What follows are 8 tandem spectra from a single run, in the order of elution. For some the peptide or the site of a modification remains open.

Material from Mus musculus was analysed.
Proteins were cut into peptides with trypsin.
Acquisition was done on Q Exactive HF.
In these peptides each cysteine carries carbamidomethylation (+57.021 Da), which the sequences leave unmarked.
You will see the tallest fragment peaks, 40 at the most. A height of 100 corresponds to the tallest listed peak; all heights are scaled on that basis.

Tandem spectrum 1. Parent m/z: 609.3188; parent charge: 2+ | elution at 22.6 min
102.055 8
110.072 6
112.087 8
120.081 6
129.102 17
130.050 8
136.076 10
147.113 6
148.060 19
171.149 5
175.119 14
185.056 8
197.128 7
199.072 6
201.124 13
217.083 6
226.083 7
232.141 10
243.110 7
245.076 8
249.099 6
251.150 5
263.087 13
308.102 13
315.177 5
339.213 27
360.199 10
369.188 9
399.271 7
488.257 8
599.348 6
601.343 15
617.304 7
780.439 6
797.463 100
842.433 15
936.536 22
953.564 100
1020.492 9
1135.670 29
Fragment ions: no assignments
Best candidate: none found

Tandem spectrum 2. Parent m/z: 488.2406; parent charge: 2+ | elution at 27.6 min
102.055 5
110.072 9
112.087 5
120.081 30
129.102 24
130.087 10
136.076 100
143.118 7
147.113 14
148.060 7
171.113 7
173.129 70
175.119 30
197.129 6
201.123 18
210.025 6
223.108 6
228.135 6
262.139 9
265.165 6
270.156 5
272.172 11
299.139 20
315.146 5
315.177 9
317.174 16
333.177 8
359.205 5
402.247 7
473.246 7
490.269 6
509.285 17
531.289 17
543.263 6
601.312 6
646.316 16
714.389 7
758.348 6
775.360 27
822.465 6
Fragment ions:
* 175.119 = y1
* 402.247 = y3
* 531.289 = y4
* 646.316 = y5
* 775.360 = y6
* 201.123 = b2
* 315.146 = y5-NH3^2
* 173.129 = a2
* 102.055 = E immonium
* 112.087 = R-NH3 immonium
Best candidate: SIEDELNR, probability 0.85

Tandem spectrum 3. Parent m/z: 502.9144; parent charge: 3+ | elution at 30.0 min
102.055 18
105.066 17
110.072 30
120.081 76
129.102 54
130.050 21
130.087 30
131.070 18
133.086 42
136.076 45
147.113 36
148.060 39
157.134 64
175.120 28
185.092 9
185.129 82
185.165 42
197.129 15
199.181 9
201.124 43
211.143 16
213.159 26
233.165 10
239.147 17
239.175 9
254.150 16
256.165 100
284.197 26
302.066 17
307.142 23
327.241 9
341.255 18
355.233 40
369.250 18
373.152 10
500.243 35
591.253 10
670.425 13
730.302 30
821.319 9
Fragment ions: no assignments
Best candidate: no confident match

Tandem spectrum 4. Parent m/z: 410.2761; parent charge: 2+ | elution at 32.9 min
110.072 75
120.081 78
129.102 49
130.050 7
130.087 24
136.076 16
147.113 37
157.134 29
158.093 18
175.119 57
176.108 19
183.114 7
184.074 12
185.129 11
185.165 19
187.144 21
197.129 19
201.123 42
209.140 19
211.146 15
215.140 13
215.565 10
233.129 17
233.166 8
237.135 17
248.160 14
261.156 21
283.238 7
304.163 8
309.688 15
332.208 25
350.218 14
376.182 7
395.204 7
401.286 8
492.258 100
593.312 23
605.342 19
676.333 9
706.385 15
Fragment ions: no assignments
Best candidate: unassigned

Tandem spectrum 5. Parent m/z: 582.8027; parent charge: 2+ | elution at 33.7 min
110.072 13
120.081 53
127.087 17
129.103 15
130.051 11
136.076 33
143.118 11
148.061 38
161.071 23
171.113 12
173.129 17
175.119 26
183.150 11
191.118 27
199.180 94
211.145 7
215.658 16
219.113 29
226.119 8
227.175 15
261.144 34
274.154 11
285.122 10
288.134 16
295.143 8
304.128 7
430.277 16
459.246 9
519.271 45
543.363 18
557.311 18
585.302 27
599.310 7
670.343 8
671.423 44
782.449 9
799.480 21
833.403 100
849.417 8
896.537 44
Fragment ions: no assignments
Best candidate: unknown

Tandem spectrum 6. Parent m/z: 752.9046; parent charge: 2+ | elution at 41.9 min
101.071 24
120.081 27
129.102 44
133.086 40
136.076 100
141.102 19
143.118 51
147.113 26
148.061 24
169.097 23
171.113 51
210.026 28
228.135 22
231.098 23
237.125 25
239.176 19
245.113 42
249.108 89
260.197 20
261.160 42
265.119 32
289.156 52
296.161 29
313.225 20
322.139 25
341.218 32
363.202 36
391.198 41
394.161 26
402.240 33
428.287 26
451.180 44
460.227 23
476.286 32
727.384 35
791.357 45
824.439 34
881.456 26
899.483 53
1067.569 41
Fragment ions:
* 147.113 = y1
* 260.197 = y2
* 899.483 = y8
* 1067.569 = y10
* 129.102 = y1-H2O
* 881.456 = y8-H2O
* 101.071 = Q immonium
Best candidate: AAPPTPAPDDLAQLK, probability 0.90

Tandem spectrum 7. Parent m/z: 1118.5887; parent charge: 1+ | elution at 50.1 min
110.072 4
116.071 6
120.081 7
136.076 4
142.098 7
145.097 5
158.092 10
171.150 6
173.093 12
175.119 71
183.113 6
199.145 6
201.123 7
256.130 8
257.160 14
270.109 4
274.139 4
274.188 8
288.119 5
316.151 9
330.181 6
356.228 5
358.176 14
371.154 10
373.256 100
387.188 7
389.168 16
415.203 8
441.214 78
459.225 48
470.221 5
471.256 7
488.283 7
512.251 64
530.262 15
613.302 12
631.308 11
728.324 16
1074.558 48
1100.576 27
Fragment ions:
* 175.119 = y1
* 274.188 = y2
* 373.256 = y3
* 488.283 = y4
* 358.176 = b3
* 459.225 = b4
* 530.262 = b5
* 631.308 = b6
* 512.251 = b5-H2O
* 613.302 = b6-H2O
* 728.324 = b7-H2O
* 330.181 = a3
* 1100.576 = p-H2O
* 145.097 = int TA-CO
* 171.150 = int VV-CO
* 173.093 = int TA
* 183.113 = int VT-H2O
* 199.145 = int VV
* 201.123 = int VT
* 256.130 = int TAT-H2O
* 270.109 = int ATD-H2O
* 274.139 = int TAT
* 288.119 = int ATD
* 316.151 = int TDV
* 387.188 = int ATDV
* 389.168 = int TATD
* 120.081 = F immonium
Best candidate: (pyro)-QFVTATDVVR, probability 0.99

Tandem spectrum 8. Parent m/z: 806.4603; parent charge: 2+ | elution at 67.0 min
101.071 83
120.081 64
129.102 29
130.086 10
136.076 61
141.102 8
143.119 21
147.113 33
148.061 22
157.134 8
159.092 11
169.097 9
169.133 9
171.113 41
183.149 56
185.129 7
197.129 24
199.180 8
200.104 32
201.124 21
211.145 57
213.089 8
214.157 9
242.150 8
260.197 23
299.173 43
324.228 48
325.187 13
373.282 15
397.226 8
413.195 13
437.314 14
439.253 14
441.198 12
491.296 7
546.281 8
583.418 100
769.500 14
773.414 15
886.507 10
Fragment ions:
* 147.113 = y1
* 260.197 = y2
* 373.282 = y3
* 583.418 = y5
* 769.500 = y6
* 171.113 = b2
* 299.173 = b3
* 129.102 = y1-H2O
* 130.086 = y1-NH3
* 143.119 = a2
* 324.228 = int PLL
* 397.226 = int WPL
* 437.314 = int PLLL
* 101.071 = Q immonium
* 159.092 = W immonium
Best candidate: VAQLDTSQWPLLLK, probability 0.95